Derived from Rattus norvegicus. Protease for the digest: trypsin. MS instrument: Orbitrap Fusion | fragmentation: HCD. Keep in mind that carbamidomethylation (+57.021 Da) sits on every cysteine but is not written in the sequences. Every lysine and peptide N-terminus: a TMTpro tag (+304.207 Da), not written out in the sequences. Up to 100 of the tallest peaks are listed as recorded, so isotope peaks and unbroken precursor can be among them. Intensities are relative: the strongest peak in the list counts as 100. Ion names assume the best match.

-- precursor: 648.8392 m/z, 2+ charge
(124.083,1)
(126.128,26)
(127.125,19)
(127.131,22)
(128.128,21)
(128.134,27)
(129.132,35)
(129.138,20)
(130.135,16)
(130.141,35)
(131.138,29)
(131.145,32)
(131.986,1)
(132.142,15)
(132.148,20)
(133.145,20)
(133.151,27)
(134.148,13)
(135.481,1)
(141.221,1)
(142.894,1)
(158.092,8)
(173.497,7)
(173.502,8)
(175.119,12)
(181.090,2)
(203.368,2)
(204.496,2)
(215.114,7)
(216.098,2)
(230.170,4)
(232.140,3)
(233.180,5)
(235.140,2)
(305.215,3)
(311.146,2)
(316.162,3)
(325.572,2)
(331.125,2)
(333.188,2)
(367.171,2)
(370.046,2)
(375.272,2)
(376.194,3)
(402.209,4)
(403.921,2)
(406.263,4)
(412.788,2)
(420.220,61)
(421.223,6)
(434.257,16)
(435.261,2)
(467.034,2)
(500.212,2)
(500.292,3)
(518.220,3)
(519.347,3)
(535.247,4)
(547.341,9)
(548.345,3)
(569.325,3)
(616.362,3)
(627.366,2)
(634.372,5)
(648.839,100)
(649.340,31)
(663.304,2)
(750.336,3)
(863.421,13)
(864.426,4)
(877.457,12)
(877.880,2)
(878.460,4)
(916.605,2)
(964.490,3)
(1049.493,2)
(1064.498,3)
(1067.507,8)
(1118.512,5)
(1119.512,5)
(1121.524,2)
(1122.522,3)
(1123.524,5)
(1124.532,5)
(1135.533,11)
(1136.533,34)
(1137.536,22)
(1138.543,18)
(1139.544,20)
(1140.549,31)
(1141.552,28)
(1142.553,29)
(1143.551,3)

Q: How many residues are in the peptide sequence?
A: The peptide has 9 residues.

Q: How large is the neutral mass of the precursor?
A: 1295.664 Da, calculated as (m/z − 1.00728) × 2.

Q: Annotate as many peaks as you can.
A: 175.119 y1 +R, 232.140 y2 +G, 333.188 y3 +T, 420.220 y4 +S, 535.247 y5 +D, 663.304 y6 +Q, 750.336 y7 +S, 863.421 y8 +L, 434.257 b1 +E, 547.341 b2 +L, 634.372 b3 +S, 877.457 b5 +QD, 964.490 b6 +S, 158.092 y1-NH3, 215.114 y2-NH3, 316.162 y3-NH3, 402.209 y4-H2O, 518.220 y5-NH3, 616.362 b3-H2O, 406.263 a1, 519.347 a2, 648.839 parent 2+, 216.098 int. SQ, 331.125 int. SQD, 305.215 whole tag, 126.128 tag reporter, 127.125 tag reporter, 127.131 tag reporter, 128.128 tag reporter, 128.134 tag reporter, 129.132 tag reporter, 129.138 tag reporter, 130.135 tag reporter, 130.141 tag reporter, 131.138 tag reporter, 131.145 tag reporter, 132.142 tag reporter, 132.148 tag reporter, 133.145 tag reporter, 133.151 tag reporter, 134.148 tag reporter, 421.223 y4 isotope, 435.261 b1 isotope, 548.345 b2 isotope, 649.340 parent 2+ isotope, 864.426 y8 isotope, 878.460 b5 isotope

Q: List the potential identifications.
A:
#1 ELSQDSTGR, almost certain, 99%

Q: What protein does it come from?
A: Spermine synthase (Sms, Q3MIE9), residues 99 to 107 (other genes whose proteins hold it: 2).

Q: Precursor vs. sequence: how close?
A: The error is -0.3 ppm, given a calculated m/z of 648.8394.

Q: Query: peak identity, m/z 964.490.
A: The ion at m/z 964.490 is b6, corresponding to the first 6 residues (ELSQDS), charge 1+.

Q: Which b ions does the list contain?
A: b1, b2, b3, b5 and b6.